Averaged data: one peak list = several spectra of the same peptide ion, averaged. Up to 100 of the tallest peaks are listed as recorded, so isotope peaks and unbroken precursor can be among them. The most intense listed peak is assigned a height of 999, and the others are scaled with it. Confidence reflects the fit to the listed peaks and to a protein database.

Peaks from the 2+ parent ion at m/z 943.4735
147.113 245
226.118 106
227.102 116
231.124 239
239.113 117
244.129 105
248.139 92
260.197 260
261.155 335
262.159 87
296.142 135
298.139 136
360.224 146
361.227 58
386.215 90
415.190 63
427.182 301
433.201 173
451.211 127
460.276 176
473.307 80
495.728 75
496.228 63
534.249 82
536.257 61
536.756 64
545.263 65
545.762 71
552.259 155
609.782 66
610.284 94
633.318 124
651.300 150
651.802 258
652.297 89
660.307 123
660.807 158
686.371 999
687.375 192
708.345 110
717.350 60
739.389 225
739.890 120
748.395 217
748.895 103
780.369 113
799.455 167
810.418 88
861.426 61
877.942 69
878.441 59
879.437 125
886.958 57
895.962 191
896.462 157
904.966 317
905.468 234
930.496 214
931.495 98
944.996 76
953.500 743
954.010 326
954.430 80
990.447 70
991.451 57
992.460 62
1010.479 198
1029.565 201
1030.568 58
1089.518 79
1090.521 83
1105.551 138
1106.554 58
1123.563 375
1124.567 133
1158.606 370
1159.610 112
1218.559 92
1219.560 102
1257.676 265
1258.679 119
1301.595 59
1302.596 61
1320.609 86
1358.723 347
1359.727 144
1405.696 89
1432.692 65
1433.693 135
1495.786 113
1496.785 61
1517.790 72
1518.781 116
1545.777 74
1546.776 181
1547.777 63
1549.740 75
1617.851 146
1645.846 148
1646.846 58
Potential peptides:
- DM[+15.9949]KHTVEVMIPEAEIK | 98%
PTMs: oxidation on M2
Molecular formula: C81H136N20O27S2
Monoisotopic mass: 1884.9325 Da
Annotation: y1 147.113; y2 260.197; PEA internal 298.139; PEAE internal 427.182; y4 460.276; y6 686.371; y6 isotope 687.375; y13-H2O^2+ 739.389; y13-H2O^2+ isotope 739.890; y13^2+ 748.395; y13^2+ isotope 748.895; y7 799.455; y8 930.496; y8 isotope 931.495; y9 1029.565; y9 isotope 1030.568; y10 1158.606; y10 isotope 1159.610; y11 1257.676; y11 isotope 1258.679; y12 1358.723; y12 isotope 1359.727; b13-CH4SO 1433.693; y13 1495.786; y13 isotope 1496.785

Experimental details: Species of origin: Escherichia coli. MS2 fragmentation method: HCD.